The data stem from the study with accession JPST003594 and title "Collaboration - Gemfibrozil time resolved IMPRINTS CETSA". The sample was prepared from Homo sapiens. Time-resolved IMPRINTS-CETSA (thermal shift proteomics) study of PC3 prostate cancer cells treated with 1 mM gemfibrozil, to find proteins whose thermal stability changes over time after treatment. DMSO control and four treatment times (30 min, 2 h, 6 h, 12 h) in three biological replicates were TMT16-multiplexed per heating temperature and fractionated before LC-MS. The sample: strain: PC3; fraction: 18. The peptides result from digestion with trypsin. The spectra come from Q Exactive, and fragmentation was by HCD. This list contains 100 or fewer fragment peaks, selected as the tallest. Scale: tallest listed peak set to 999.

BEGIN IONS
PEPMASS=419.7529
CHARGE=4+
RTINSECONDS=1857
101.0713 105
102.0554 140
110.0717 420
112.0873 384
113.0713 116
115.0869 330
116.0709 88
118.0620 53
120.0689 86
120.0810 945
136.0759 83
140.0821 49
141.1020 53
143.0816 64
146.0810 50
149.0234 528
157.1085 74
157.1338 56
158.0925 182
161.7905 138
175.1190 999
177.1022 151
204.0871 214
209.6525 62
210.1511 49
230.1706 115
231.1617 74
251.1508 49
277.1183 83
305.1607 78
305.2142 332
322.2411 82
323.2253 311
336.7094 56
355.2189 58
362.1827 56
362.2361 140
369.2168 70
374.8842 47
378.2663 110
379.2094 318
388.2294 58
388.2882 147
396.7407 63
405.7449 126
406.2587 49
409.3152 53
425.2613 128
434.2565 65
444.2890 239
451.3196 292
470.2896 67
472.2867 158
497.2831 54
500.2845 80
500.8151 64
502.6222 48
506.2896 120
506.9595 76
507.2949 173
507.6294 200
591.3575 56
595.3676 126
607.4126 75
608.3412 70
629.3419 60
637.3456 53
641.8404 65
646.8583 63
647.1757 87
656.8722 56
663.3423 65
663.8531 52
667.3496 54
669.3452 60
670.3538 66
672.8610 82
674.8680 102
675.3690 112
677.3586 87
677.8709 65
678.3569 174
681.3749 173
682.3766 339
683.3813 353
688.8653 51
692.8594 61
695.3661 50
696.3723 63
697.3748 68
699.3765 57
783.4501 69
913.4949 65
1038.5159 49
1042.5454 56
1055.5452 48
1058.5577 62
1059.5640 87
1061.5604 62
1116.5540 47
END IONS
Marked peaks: 175.12 -> y_1, 120.08 -> imm F, 112.09 -> imm R-NH3, 305.21 -> tag ion, 379.21 -> y_3, 158.09 -> y_1-NH3, 102.06 -> imm E, 101.07 -> imm Q, 305.16 -> y_2-NH3, 157.11 -> y_1-H2O, 231.16 -> b_1++, 369.22 -> b_3++, 608.34 -> y_7++, 470.29 -> y_5++, 362.18 -> y_3-NH3, 591.36 -> b_2-NH3, 406.26 -> y_4++
Top hit: (+304.21)-RFEQK(+304.21)GFR (prob. 98%)
Mods: a TMTpro tag on the N-terminus and a TMTpro tag on K5
Theoretical neutral mass: 1674.9815 Da
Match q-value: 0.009
Order taken from the database: F2-E3, G6-F7